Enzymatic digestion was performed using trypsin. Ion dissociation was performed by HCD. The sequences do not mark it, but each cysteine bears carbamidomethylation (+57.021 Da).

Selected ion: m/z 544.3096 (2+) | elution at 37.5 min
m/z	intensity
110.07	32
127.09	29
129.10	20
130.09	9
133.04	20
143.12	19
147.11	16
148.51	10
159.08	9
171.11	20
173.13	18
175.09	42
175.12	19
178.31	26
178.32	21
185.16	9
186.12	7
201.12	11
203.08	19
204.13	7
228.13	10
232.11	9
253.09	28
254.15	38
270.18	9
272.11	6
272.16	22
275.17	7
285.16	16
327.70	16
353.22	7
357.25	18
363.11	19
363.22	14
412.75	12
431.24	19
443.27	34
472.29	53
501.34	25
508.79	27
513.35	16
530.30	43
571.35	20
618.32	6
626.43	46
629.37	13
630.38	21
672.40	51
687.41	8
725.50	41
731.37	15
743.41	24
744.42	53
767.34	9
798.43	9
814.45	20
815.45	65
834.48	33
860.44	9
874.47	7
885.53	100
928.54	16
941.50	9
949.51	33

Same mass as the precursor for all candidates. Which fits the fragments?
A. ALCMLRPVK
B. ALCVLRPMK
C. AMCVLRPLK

C, namely AMCVLRPLK. b and y ions with a match: 3 for A, 3 for B and 12 for C.

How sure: very strong
Peak annotations: 147.11 (y1); 357.25 (y3); 513.35 (y4); 626.43 (y5); 725.50 (y6); 885.53 (y7); 443.27 (y7 2+); 508.79 (y8 2+); 203.08 (b2); 363.11 (b3); 731.37 (b6); 941.50 (b8); 129.10 (y1-H2O); 130.09 (y1-NH3); 175.09 (a2); 133.04 (C(cam) immonium)
Likely interfering peptide: ASLANVVQQR, charge 2, m/z 543.31; its peaks: 159.08 (b2); 175.12 (y1); 272.16 (b3); 431.24 (y3); 530.30 (y4); 629.37 (y5); 743.41 (y6); 814.45 (y7)